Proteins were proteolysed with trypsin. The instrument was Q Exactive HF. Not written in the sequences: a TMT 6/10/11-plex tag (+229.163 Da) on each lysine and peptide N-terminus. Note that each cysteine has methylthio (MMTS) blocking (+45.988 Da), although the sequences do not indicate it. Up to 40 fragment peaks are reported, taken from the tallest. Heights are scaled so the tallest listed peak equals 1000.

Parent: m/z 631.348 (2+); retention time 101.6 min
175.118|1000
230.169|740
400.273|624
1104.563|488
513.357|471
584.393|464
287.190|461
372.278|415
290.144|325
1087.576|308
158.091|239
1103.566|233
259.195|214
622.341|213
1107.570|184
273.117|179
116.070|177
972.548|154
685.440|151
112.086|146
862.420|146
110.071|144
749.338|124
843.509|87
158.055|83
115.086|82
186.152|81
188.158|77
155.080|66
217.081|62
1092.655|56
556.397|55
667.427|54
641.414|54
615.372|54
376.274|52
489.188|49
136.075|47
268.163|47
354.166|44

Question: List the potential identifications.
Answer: GLLATASEDR
Estimated confidence: 0.99

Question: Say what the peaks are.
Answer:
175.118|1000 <y1>
230.169|740 <cleaved tag>
400.273|624 <b2>
1104.563|488 <?>
513.357|471 <b3>
584.393|464 <b4>
287.190|461 <b1>
372.278|415 <a2>
290.144|325 <y2>
1087.576|308 <b9>
158.091|239 <y1-17>
1103.566|233 <?>
259.195|214 <a1>
622.341|213 <p-18^2>
1107.570|184 <?>
273.117|179 <y2-17>
116.070|177 <?>
972.548|154 <b8>
685.440|151 <b5>
112.086|146 <Imm-R-17>
862.420|146 <y8>
110.071|144 <?>
749.338|124 <y7>
843.509|87 <b7>
158.055|83 <?>
115.086|82 <?>
186.152|81 <?>
188.158|77 <?>
155.080|66 <?>
217.081|62 <internal-SE>
1092.655|56 <?>
556.397|55 <a4>
667.427|54 <b5-18>
641.414|54 <?>
615.372|54 <?>
376.274|52 <?>
489.188|49 <y4-17>
136.075|47 <?>
268.163|47 <?>
354.166|44 <?>

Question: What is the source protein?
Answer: tRNA (34-2'-O)-methyltransferase regulator WDR6 (Wdr6, Q99ME2, Mus musculus), residues 222 to 231 (shared; other genes: 1).